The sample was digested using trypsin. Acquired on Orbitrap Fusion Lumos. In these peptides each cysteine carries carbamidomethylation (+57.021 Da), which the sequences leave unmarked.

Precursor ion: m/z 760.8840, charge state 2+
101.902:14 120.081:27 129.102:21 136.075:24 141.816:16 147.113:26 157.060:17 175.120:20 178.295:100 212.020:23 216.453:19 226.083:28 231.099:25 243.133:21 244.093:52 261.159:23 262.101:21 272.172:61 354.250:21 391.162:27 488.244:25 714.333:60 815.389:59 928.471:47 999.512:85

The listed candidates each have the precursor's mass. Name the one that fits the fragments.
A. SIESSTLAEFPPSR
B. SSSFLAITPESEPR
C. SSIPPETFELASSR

Chosen: B (SSSFLAITPESEPR). Matched fragment ions of the b and y series: 1 for A, 8 for B and 1 for C.

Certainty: very high, 99%
Matched peaks:
m/z 120.081: imm. F
m/z 157.060: b2-H2O
m/z 175.120: y1
m/z 244.093: b3-H2O
m/z 261.159: int(FL)
m/z 262.101: b3
m/z 272.172: y2
m/z 391.162: b4-H2O
m/z 488.244: y4
m/z 714.333: y6
m/z 815.389: y7
m/z 928.471: y8
m/z 999.512: y9